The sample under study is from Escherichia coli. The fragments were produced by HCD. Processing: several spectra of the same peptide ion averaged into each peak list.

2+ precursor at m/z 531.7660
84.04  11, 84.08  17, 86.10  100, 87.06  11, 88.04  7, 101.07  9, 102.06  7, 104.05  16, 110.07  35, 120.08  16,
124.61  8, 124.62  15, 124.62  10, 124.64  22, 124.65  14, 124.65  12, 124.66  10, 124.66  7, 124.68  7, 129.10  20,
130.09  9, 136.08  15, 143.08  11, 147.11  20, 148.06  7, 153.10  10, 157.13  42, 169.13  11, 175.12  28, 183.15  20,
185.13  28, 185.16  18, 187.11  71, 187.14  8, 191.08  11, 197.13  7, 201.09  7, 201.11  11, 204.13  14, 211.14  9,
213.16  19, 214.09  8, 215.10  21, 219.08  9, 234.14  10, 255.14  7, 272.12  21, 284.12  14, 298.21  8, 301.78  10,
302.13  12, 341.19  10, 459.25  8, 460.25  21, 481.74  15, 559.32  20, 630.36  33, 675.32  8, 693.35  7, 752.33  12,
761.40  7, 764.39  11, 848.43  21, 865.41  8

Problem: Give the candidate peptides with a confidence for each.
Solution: DVSMAVSTPR
Confidence: 99%

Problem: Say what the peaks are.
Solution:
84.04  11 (unassigned), 84.08  17 (unassigned), 86.10  100 (unassigned), 87.06  11 (unassigned), 88.04  7 (a1), 101.07  9 (unassigned), 102.06  7 (unassigned), 104.05  16 (immonium M), 110.07  35 (unassigned), 120.08  16 (unassigned),
124.61  8 (unassigned), 124.62  15 (unassigned), 124.62  10 (unassigned), 124.64  22 (unassigned), 124.65  14 (unassigned), 124.65  12 (unassigned), 124.66  10 (unassigned), 124.66  7 (unassigned), 124.68  7 (unassigned), 129.10  20 (unassigned),
130.09  9 (unassigned), 136.08  15 (unassigned), 143.08  11 (unassigned), 147.11  20 (unassigned), 148.06  7 (unassigned), 153.10  10 (unassigned), 157.13  42 (unassigned), 169.13  11 (unassigned), 175.12  28 (y1), 183.15  20 (unassigned),
185.13  28 (unassigned), 185.16  18 (unassigned), 187.11  71 (a2), 187.14  8 (unassigned), 191.08  11 (unassigned), 197.13  7 (unassigned), 201.09  7 (unassigned), 201.11  11 (unassigned), 204.13  14 (unassigned), 211.14  9 (unassigned),
213.16  19 (unassigned), 214.09  8 (unassigned), 215.10  21 (b2), 219.08  9 (unassigned), 234.14  10 (unassigned), 255.14  7 (y2-NH3), 272.12  21 (unassigned), 284.12  14 (b3-H2O), 298.21  8 (unassigned), 301.78  10 (unassigned),
302.13  12 (b3), 341.19  10 (unassigned), 459.25  8 (unassigned), 460.25  21 (y4), 481.74  15 (unassigned), 559.32  20 (y5), 630.36  33 (y6), 675.32  8 (unassigned), 693.35  7 (unassigned), 752.33  12 (unassigned),
761.40  7 (y7), 764.39  11 (unassigned), 848.43  21 (y8), 865.41  8 (unassigned)

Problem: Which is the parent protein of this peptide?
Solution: Dihydrolipoyllysine-residue succinyltransferase component of 2-oxoglutarate dehydrogenase complex (sucB, P0AFG6), residues 268 to 277.

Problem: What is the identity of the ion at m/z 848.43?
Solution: The peak at m/z 848.43 is the ion y8, which here means the last 8 residues (SMAVSTPR), charge 1+.

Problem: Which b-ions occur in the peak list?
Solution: b2 and b3.

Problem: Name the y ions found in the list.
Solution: y1, y4, y5, y6, y7 and y8.